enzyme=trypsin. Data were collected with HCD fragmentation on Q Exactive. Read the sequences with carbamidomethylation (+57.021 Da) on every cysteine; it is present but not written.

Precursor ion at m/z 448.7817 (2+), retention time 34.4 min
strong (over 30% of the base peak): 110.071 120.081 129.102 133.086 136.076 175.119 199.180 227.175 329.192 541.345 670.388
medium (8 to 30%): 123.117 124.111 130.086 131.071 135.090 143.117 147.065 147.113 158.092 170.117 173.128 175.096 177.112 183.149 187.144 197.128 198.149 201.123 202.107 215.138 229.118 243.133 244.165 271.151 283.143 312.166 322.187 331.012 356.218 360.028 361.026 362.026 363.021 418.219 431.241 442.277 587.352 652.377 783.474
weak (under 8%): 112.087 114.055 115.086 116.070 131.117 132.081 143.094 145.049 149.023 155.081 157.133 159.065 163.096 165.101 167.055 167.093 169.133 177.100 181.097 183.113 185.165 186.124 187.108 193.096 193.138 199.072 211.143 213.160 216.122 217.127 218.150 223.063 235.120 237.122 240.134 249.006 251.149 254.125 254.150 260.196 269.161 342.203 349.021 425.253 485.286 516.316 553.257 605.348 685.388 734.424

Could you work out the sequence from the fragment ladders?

The 2+ precursor ion, m/z 448.7817, has neutral mass 895.549 Da.

The y ladder begins at 19.018 (water plus a proton) and is read from the C-terminus:
y1 175.119: +156.101 = R
y3 329.192: +154.073 = possibly G + P
y4 442.277: +113.085 = L/I
y5 541.345: +99.068 = V
y6 670.388: +129.043 = E
y7 783.474: +113.086 = L/I
End of the y ladder to MH+: 113.08 = L/I

b series from the N-terminal end, starting value H+ (1.007):
b2 227.175: +226.168 = tentatively L/I + L/I
b3 356.218: +129.043 = E

These steps get as far as LLEVL[154.073]R, leaving the gaps open. Leu and Ile weigh the same, so both are written L.

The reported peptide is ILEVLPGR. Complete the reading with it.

The gap of 154.073 is PG, calculated 154.074.
Calculated mass 895.549 Da; observed 895.549 Da.

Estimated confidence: very high
Labelled peaks: {"Imm-R-NH3": 112.087, "y(1)-NH3": 158.092, "y(1)": 175.119, "a(2)": 199.180, "b(2)": 227.175, "y(3)-NH3": 312.166, "y(3)": 329.192, "int LEV": 342.203, "b(3)": 356.218, "y(4)-NH3": 425.253, "y(4)": 442.277, "y(5)": 541.345, "y(6)-H2O": 652.377, "y(6)": 670.388, "y(7)": 783.474}